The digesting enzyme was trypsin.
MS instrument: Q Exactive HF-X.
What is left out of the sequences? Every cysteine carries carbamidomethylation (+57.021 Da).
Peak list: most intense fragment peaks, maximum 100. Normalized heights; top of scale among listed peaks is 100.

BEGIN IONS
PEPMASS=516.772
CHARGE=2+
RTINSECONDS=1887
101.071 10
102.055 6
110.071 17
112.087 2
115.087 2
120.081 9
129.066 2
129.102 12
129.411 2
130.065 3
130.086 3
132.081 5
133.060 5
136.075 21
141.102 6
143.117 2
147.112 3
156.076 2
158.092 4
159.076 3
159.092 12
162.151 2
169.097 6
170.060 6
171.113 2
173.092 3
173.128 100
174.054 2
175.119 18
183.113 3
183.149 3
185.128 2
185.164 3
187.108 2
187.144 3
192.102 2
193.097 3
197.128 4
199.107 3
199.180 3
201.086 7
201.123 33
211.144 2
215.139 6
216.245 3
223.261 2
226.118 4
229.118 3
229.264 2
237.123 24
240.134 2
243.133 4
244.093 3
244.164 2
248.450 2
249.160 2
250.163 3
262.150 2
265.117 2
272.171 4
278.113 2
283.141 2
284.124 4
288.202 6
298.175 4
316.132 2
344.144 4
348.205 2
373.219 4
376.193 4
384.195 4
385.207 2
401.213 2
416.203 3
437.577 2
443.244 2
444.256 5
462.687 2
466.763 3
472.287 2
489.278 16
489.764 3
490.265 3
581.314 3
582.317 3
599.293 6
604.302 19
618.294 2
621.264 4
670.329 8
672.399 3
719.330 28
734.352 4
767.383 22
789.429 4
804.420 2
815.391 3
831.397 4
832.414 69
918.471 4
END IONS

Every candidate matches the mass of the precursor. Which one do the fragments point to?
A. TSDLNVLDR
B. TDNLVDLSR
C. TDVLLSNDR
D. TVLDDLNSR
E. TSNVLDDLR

D, peptide TVLDDLNSR. Looking at matched b and y ions, we get 1 for A, 3 for B, 2 for C, 8 for D and 2 for E.

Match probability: 0.99
What each peak is:
* 175.119 = y1
* 262.150 = y2
* 376.193 = y3
* 489.278 = y4
* 604.302 = y5
* 719.330 = y6
* 832.414 = y7
* 201.123 = b2
* 158.092 = y1-NH3
* 815.391 = y7-NH3
* 183.113 = b2-H2O
* 173.128 = a2
* 229.118 = internal LD
* 344.144 = internal LDD
* 112.087 = R-NH3 immonium